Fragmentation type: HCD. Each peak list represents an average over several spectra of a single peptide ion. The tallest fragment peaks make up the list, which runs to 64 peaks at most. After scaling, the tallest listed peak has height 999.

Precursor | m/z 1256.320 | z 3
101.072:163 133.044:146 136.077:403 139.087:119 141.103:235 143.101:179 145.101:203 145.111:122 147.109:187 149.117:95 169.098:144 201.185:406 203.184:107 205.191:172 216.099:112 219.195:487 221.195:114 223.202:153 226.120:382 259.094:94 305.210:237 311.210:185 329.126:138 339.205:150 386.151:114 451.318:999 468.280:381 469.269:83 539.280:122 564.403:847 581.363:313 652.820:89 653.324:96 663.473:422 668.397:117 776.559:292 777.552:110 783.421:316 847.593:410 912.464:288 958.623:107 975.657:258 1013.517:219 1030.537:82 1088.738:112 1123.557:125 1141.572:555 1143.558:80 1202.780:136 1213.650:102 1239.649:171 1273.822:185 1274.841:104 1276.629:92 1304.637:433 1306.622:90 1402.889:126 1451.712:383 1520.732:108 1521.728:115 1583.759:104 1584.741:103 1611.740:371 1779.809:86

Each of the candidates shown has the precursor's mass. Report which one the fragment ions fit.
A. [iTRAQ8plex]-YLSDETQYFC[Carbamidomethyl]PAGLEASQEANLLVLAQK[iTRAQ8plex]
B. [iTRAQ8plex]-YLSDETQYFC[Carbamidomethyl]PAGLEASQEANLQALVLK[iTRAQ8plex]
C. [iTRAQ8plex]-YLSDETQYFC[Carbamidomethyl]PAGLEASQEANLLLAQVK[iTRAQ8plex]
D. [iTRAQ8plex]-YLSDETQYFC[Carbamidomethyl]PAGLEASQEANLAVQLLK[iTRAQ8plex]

[iTRAQ8plex]-YLSDETQYFC[Carbamidomethyl]PAGLEASQEANLQALVLK[iTRAQ8plex], option B. Counting the matched b and y ions gives 17 for A, 20 for B, 17 for C and 18 for D.

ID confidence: firm
Peak identities: y1 = 451.318; y2 = 564.403; y3 = 663.473; y4 = 776.559; y5 = 847.593; y6 = 975.657; y7 = 1088.738; y8 = 1202.780; y9 = 1273.822; b1 = 468.280; b2 = 581.363; b3 = 668.397; b4 = 783.421; b5 = 912.464; b6 = 1013.517; b7 = 1141.572; b8 = 1304.637; b9 = 1451.712; b10 = 1611.740; b12 = 1779.809; y6-NH3 = 958.623; b7-H2O = 1123.557; a8 = 1276.629; a10 = 1583.759; internal PA-CO = 141.103; internal PA = 169.098; internal SQ = 216.099; internal PAG = 226.120; internal C[Carbamidomethyl]PA = 329.126; internal PAGL = 339.205; internal C[Carbamidomethyl]PAG = 386.151; internal PAGLEA = 539.280; imm Q = 101.072; imm C(cam) = 133.044; imm Y = 136.077; intact tag = 305.210; y4 M+1 = 777.552; y9 M+1 = 1274.841; a10 M+1 = 1584.741